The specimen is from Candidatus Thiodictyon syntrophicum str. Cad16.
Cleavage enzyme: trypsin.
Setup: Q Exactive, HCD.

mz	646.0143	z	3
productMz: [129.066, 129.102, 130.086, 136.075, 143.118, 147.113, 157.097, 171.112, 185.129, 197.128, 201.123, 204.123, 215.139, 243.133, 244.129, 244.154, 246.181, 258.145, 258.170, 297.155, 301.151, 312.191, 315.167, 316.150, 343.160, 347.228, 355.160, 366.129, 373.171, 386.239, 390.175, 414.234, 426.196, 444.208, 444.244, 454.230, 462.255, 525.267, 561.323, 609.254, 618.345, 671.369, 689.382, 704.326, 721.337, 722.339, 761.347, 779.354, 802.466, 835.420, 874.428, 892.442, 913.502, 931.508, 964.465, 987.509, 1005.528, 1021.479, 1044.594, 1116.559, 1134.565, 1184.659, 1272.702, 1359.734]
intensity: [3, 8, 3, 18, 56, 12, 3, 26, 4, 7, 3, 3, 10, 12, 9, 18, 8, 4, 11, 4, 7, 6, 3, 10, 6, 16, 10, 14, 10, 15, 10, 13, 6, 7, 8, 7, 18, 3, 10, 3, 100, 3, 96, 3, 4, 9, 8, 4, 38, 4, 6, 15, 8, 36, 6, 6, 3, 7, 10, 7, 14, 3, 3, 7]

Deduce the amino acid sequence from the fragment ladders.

Taking the precursor at m/z 646.0143 with its charge of 3+, we get a neutral mass of 1935.021 Da.

Take water plus a proton (19.018) as the start and read the y series from the C-terminus:
y1 147.113: +128.095 = K
y2 246.181: +99.068 = V
y3 347.228: +101.047 = T
y4 462.255: +115.027 = D
y5 561.323: +99.068 = V
y6 618.345: +57.022 = G
y7 689.382: +71.037 = A
y8 802.466: +113.084 = L/I
y9 931.508: +129.042 = E
y10 1044.594: +113.086 = L/I
y12 1272.702: +228.108 = a gap that could be D + L/I, or E + V, or M + P
y13 1359.734: +87.032 = S
Intact peptide (MH+) less the final y ion: 576.29 = an unresolved gap

b series, read from the N-terminus, starting from a proton (1.007):
b2 171.112: +170.105 = a gap that could be A + V, or G + L/I
b3 258.145: +87.033 = S
b4 315.167: +57.022 = G
b5 414.234: +99.067 = V
b? 779.354: +365.120 = an unresolved gap
b? 892.442: +113.088 = L/I
b? 1005.528: +113.086 = L/I
b? 1134.565: +129.037 = E

Between the cleavages of b 414.234 and y 1359.734, by the precursor mass: 163.07 = Y
Between the cleavages of b 779.354 and y 1272.702, by the precursor mass: 115.02 = D

The steps fix [170.105 Da]SGVYSDLLELAGVDTVK, where a mass stands for residues that they leave open. Leu and Ile weigh the same, so both are written L.

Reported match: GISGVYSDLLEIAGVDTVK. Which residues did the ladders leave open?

GI accounts for the 170.105 gap (calc. 170.106).
The whole peptide comes to 1935.020 Da, against 1935.021 measured.

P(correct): 99%
Assignments: y1 at 147.113, y2 at 246.181, y3 at 347.228, y4 at 462.255, y5 at 561.323, y6 at 618.345, y7 at 689.382, y8 at 802.466, y9 at 931.508, y10 at 1044.594, y12 at 1272.702, y13 at 1359.734, b2 at 171.112, b3 at 258.145, b4 at 315.167, b5 at 414.234, b8 at 779.354, b9 at 892.442, b10 at 1005.528, b11 at 1134.565, y1-H2O at 129.102, y1-NH3 at 130.086, y4-H2O at 444.244, y7-H2O at 671.369, y9-H2O at 913.502, b4-H2O at 297.155, b8-H2O at 761.347, b9-H2O at 874.428, b10-H2O at 987.509, b11-H2O at 1116.559, a2 at 143.118, a5 at 386.239, AG internal at 129.066, GV internal at 157.097, IA internal at 185.129, IS internal at 201.123, LE-CO internal at 215.139, LE internal at 243.133, SGV internal at 244.129, SDL internal at 316.150, AGVD internal at 343.160, YSD internal at 366.129, GVDT internal at 373.171, immonium Y at 136.075